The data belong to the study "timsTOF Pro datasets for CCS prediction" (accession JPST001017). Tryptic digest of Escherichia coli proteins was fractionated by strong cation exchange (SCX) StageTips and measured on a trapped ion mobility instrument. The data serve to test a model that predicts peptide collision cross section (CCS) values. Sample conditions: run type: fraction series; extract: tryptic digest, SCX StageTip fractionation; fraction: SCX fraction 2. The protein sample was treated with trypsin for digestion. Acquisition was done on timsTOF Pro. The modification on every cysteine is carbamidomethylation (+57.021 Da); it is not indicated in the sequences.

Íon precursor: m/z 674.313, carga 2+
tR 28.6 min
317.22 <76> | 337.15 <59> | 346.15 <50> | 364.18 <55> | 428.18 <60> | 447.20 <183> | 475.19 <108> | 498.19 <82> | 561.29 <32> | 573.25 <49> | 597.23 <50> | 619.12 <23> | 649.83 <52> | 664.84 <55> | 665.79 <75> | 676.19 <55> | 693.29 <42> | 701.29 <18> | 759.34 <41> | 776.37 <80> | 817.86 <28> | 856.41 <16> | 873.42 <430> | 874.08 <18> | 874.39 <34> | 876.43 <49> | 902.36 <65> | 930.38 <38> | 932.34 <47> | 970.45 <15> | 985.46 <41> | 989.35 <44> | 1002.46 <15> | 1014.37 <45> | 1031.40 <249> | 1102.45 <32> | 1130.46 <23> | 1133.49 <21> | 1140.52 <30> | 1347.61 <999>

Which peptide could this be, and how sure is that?
  [Gln->pyro-Glu]-QPHEPQSDEVAK | 99%

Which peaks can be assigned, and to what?
317.22: y3 | 346.15: b3 | 428.18: internal PQSD | 475.19: b4 | 561.29: y5 | 665.79: precursor-17^2+ | 759.34: y7-17 | 776.37: y7 | 856.41: y8-17 | 873.42: y8 | 902.36: b8 | 985.46: y9-17 | 1002.46: y9 | 1014.37: b9-17 | 1031.40: b9 | 1130.46: b10 | 1347.61: precursor